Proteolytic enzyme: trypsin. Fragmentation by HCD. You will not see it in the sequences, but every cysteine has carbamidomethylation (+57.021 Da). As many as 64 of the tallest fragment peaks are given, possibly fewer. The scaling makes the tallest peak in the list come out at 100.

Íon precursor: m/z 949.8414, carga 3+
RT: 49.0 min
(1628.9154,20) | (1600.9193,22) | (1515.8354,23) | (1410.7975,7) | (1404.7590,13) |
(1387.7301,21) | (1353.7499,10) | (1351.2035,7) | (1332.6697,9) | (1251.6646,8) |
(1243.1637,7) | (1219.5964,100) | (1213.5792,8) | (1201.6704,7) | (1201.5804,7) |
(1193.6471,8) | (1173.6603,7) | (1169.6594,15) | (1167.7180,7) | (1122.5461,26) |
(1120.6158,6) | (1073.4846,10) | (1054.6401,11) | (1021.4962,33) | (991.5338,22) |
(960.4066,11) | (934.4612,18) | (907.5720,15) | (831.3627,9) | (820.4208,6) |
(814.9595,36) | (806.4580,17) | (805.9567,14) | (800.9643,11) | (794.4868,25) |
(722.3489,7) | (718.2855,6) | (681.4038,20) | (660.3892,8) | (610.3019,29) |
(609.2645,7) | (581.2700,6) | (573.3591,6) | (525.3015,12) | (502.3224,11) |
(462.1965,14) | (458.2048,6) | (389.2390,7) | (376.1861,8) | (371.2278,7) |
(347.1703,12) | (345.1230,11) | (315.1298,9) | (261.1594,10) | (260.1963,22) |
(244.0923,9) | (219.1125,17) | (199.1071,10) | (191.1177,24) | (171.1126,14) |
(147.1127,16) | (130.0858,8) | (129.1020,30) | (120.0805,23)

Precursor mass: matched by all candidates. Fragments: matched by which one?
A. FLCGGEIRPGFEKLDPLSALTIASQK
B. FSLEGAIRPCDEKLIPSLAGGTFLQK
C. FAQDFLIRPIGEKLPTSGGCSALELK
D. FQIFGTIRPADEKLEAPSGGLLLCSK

FAQDFLIRPIGEKLPTSGGCSALELK, labeled C. The matched b and y ions number 3 for A, 2 for B, 25 for C and 2 for D.

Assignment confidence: firm
Interpreted peaks:
| m/z | ion |
|---|---|
| 120.0805 | imm F |
| 129.1020 | y1-H2O |
| 130.0858 | y1-NH3 |
| 147.1127 | y1 |
| 171.1126 | int. IG |
| 191.1177 | a2 |
| 199.1071 | int. PT |
| 219.1125 | b2 |
| 244.0923 | int. QD |
| 260.1963 | y2 |
| 261.1594 | int. FL |
| 315.1298 | int. AQD |
| 347.1703 | b3 |
| 371.2278 | y3-H2O |
| 376.1861 | int. DFL |
| 389.2390 | y3 |
| 462.1965 | b4 |
| 502.3224 | y4 |
| 525.3015 | int. PIGEK |
| 573.3591 | y5 |
| 581.2700 | a5 |
| 609.2645 | b5 |
| 610.3019 | y12²⁺ |
| 660.3892 | y6 |
| 722.3489 | b6 |
| 805.9567 | b14-H2O²⁺ |
| 806.4580 | b14-H2O²⁺ M+1 |
| 814.9595 | b14²⁺ |
| 820.4208 | y7 |
| 934.4612 | y9 |
| 991.5338 | b8 |
| 1021.4962 | y10 |
| 1122.5461 | y11 |
| 1201.5804 | y12-H2O |
| 1201.6704 | b10 |
| 1219.5964 | y12 |
| 1332.6697 | y13 |
| 1351.2035 | b25²⁺ |
| 1387.7301 | b12 |
| 1515.8354 | b13 |
| 1600.9193 | a14 |
| 1628.9154 | b14 |